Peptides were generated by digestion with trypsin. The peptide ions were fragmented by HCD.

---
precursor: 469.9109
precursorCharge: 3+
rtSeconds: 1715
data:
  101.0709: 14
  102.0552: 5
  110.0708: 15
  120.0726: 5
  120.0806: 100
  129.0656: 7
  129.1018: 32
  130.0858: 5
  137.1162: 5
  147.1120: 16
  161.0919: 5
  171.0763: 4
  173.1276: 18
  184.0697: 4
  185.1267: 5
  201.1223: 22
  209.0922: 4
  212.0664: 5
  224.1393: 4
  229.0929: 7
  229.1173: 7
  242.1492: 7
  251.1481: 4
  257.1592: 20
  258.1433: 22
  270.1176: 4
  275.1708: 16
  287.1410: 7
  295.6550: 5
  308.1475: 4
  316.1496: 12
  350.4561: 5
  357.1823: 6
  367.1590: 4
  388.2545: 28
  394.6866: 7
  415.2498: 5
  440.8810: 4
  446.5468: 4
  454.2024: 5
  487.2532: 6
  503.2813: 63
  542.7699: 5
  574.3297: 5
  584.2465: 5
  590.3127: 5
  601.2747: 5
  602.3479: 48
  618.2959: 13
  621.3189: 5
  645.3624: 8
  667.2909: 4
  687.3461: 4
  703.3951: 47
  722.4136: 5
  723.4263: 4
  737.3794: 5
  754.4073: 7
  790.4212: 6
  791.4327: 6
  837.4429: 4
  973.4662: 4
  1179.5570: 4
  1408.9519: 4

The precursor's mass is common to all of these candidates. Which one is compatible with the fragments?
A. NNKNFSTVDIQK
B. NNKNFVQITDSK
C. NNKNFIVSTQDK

Answer: A

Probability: 0.99
Identified fragments: 120.0806 (imm F), 503.2813 (y4), 602.3479 (y5), 703.3951 (y6), 129.1018 (y1-H2O), 388.2545 (y3), 258.1433 (y2-NH3), 201.1223 (int TV), 257.1592 (y2-H2O), 173.1276 (int TV-CO), 275.1708 (y2), 147.1120 (y1), 101.0709 (imm Q), 618.2959 (b5), 316.1496 (int TVD), 394.6866 (b7-H2O^2), 229.1173 (int DI), 242.1492 (int IQ), 229.0929 (b2), 357.1823 (b3), 790.4212 (y7), 212.0664 (b2-NH3), 601.2747 (b5-NH3), 130.0858 (y1-NH3), 590.3127 (y10^2), 454.2024 (b4-NH3)